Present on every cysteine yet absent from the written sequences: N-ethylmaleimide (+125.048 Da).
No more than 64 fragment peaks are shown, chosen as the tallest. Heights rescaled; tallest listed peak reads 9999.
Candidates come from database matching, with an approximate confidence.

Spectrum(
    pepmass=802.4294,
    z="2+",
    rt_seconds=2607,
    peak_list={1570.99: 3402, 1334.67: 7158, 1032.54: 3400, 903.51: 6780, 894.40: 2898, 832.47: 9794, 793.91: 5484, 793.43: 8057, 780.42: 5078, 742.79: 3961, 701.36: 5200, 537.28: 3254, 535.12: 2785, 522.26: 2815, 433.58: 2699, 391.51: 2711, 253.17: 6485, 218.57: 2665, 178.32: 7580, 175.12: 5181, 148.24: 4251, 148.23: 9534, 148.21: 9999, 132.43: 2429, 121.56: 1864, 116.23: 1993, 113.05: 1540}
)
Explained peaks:
ion	m/z
y1	175.12
y8	832.47
y9	903.51
y10	1032.54
y13	1334.67
b6	701.36
b10^2+	537.28
b2-NH3	253.17
precursor-H2O^2+	793.43
precursor-NH3^2+	793.91
Best candidate: IRNSTEAPGFALATR, probability 0.90
Modified residues: none; Formula: C69H114N22O22; Monoisotopic mass: 1602.8478 Da; Mass error: -2.2 ppm; Explained intensity: 47%; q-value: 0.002; Order taken from the database: I1-R2, N3-T5, P8-F10, A11-T14

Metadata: Organisms in this study: Yarrowia lipolytica and Rhodotorula toruloides. Experimental condition: strain: IFO0880; material: cells; method: label-free data-dependent acquisition, Orbitrap Fusion Lumos. The peptides come from proteins digested with trypsin. The spectra were recorded with HCD fragmentation.